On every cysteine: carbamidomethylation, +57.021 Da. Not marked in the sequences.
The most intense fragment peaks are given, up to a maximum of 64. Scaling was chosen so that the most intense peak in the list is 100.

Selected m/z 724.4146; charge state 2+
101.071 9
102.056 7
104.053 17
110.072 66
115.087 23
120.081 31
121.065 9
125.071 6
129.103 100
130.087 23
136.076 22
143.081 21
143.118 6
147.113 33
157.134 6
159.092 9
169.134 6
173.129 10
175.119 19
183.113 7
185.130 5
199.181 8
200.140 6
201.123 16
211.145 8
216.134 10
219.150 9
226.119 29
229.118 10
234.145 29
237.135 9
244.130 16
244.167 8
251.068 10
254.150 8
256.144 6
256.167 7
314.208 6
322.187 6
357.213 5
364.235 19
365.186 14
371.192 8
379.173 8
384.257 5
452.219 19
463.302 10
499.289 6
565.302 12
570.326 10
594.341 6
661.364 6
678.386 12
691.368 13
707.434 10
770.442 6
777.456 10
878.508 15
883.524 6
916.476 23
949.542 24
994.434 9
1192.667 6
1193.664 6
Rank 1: AALDKATVLLSMSK, probability 99%
Molecular formula: C63H114N16O20S
Calculated mass: 1446.8116 Da
Mass error: +2.1 ppm
Explained intensity: 49%
Protein match: Programmed cell death protein 4 (PDCD4, Q53EL6)
Location: 293-306
Observed mass: 1446.815 Da
Order not shown by the fragments: none
Fragment annotation:
101.071 9 unassigned
102.056 7 unassigned
104.053 17 M immonium
110.072 66 unassigned
115.087 23 a2
120.081 31 unassigned
121.065 9 unassigned
125.071 6 b2-H2O
129.103 100 y1-H2O
130.087 23 y1-NH3
136.076 22 unassigned
143.081 21 b2
143.118 6 unassigned
147.113 33 y1
157.134 6 unassigned
159.092 9 unassigned
169.134 6 unassigned
173.129 10 unassigned
175.119 19 unassigned
183.113 7 unassigned
185.130 5 unassigned
199.181 8 unassigned
200.140 6 unassigned
201.123 16 unassigned
211.145 8 unassigned
216.134 10 y2-H2O
219.150 9 unassigned
226.119 29 unassigned
229.118 10 unassigned
234.145 29 y2
237.135 9 unassigned
244.130 16 unassigned
244.167 8 unassigned
251.068 10 unassigned
254.150 8 unassigned
256.144 6 unassigned
256.167 7 b3
314.208 6 internal-TVL
322.187 6 unassigned
357.213 5 internal-LDK
364.235 19 unassigned
365.186 14 y3
371.192 8 b4
379.173 8 unassigned
384.257 5 unassigned
452.219 19 y4
463.302 10 unassigned
499.289 6 b5
565.302 12 y5
570.326 10 b6
594.341 6 unassigned
661.364 6 y6-NH3
678.386 12 y6
691.368 13 unassigned
707.434 10 unassigned
770.442 6 b8
777.456 10 y7
878.508 15 y8
883.524 6 b9
916.476 23 unassigned
949.542 24 y9
994.434 9 unassigned
1192.667 6 y11
1193.664 6 y11 M+1

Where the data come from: Species of origin: Homo sapiens. Experimental condition: material: colon mucosa biopsy (sigmoid); clinical group: ulcerative colitis (non-inflamed tissue); method: nanoLC C18, Q Exactive Plus, positive DDA, label-free. Digestion was done with trypsin. The experiment used HCD for fragmentation.